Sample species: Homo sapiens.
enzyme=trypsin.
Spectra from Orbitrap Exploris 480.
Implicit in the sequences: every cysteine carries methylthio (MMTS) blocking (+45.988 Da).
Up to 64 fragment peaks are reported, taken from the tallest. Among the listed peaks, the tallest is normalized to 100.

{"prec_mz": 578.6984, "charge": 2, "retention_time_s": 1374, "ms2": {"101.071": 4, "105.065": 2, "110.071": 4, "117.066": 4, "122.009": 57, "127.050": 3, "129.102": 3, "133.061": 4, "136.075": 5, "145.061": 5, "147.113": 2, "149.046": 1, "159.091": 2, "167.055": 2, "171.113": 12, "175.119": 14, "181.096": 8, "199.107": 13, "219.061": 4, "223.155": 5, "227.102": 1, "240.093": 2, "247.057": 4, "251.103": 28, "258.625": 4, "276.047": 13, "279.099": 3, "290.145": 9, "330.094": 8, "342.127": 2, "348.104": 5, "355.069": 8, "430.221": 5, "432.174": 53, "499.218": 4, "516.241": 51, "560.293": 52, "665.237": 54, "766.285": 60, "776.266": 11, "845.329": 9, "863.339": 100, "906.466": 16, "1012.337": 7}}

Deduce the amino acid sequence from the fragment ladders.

The precursor at m/z 578.6984, charge 2+, has a neutral mass of 1155.382 Da.

The y ladder begins at 19.018 (water plus a proton) and is read from the C-terminus:
y1 175.119: +156.101 = R
y2 290.145: +115.026 = D
y4 516.241: +226.096 = a gap that could be E + P
y5 665.237: +148.996 = C(+45.99)
y6 766.285: +101.048 = T
y7 863.339: +97.054 = P
y8 1012.337: +148.998 = C(+45.99)
Remaining mass between the last y ion and MH+: 144.05 = a gap that could be G + S

These steps get as far as [144.05]CPTC[226.096]DR, leaving the gaps open.

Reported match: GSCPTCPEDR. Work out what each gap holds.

GS accounts for the 144.05 gap (calc. 144.053).
PE accounts for the 226.096 gap (calc. 226.095).
Its calculated mass is 1155.382 Da, and the precursor gives 1155.382.

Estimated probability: 99%
Peak labels: 175.119 is y1 +R, 290.145 is y2 +D, 516.241 is y4 +PE, 665.237 is y5 +C, 766.285 is y6 +T, 863.339 is y7 +P, 432.174 is y7(2+), 1012.337 is y8 +C, 145.061 is b2 +GS, 499.218 is y4-NH3, 845.329 is y7-H2O, 127.050 is b2-H2O, 276.047 is b3-H2O, 117.066 is a2, 171.113 is int. PT-CO, 181.096 is int. PT-H2O, 199.107 is int. PT, 219.061 is int. CP-CO, 227.102 is int. PE, 247.057 is int. CP, 330.094 is int. CPT-H2O, 342.127 is int. PED, 348.104 is int. CPT